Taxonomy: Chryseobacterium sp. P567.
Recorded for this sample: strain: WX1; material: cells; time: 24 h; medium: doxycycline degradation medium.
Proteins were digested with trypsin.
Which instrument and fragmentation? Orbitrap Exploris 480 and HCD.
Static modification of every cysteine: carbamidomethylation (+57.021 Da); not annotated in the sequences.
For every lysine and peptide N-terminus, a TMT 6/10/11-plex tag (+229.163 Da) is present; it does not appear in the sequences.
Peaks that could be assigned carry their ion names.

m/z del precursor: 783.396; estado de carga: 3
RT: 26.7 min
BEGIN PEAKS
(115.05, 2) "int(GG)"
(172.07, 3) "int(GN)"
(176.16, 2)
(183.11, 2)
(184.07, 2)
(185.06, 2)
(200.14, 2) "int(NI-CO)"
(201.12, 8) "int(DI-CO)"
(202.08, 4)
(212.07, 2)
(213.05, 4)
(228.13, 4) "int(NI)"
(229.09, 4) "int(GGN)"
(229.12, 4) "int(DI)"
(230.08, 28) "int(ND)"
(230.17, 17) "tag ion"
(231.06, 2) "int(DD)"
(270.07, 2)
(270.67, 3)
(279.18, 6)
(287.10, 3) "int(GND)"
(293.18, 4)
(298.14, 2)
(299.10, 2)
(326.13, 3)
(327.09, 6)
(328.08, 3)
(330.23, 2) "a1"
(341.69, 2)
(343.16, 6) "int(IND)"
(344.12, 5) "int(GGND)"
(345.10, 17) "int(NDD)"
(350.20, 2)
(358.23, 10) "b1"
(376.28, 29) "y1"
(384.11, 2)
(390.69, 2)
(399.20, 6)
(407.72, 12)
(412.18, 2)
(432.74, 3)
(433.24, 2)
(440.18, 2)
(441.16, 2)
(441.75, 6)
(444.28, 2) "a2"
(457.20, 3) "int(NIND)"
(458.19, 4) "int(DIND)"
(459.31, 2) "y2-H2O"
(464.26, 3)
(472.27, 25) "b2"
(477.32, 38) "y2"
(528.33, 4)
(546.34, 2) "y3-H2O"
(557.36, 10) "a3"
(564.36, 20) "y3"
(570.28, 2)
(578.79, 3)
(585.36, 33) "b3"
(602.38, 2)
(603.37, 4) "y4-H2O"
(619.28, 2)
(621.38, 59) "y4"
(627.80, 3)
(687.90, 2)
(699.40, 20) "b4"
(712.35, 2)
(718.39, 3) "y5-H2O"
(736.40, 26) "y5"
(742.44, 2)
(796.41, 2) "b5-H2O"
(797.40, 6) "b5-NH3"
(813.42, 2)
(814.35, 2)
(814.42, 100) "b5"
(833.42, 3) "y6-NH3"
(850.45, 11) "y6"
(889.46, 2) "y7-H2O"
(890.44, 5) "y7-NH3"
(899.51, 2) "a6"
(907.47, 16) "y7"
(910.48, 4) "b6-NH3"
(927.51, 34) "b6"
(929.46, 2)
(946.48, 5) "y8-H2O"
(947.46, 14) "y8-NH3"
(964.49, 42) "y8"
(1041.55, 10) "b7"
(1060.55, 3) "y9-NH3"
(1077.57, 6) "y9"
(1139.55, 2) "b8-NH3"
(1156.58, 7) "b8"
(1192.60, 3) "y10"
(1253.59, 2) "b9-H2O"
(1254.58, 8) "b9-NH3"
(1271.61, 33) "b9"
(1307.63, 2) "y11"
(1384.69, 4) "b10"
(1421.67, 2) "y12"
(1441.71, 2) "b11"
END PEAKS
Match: QNINDINDDLGGNDGSTK
Est. probability: 99%
PTMs: only the fixed ones; Molecular formula: C90[13C]8H160N26[15N]2O38; Calculated monoisotopic mass: 2347.1657 Da; Explained intensity: 86%; Backbone bonds with an ion: 17 of 17; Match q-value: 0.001; From protein: Uncharacterized protein (EU348_02320, A0A411DIA5); Measured neutral mass: 2347.166 Da; Stretches of unproven order: none